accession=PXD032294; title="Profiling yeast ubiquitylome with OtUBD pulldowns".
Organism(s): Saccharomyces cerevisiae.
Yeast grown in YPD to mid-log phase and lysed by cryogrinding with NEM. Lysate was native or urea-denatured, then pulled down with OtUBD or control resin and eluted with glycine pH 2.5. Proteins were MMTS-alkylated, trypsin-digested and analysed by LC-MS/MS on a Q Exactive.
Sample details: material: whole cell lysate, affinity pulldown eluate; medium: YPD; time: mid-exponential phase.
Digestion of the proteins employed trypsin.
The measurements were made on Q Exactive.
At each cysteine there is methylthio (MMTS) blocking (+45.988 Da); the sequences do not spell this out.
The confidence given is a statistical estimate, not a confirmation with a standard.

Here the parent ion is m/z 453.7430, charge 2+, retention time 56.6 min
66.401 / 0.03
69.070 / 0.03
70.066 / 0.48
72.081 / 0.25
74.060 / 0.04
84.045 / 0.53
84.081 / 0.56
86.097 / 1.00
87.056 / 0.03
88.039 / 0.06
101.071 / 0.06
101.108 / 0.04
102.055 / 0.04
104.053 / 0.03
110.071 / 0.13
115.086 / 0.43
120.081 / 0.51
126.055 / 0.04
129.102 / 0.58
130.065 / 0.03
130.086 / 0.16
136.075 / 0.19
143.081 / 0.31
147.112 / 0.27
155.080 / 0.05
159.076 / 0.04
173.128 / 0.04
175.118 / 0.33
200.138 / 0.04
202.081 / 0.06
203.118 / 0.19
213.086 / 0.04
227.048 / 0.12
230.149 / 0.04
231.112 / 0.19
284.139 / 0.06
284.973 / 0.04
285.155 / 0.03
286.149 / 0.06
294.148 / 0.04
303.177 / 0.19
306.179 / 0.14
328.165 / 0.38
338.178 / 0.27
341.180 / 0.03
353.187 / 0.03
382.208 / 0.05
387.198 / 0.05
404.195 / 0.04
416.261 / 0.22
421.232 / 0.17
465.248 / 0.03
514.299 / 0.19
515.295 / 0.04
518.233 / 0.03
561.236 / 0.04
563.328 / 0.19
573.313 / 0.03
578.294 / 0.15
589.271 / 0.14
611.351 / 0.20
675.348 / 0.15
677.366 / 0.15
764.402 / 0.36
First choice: AASNFLQR
Reliability: 99%
Also possible: none close
Modified residues: none
Share of listed intensity explained: 42%
Backbone bonds with an ion: 6 of 7
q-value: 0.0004
Precursor neutral mass: 905.471 Da
What each peak is: 86.097 (Imm-L/I), 84.045 (Imm-Q-NH3), 120.081 (Imm-F), 115.086 (a2), 764.402 (y6), 175.118 (y1), 143.081 (b2), 416.261 (y3), 563.328 (y4), 303.177 (y2), 677.366 (y5), 286.149 (y2-NH3), 101.071 (Imm-Q), 87.056 (Imm-N)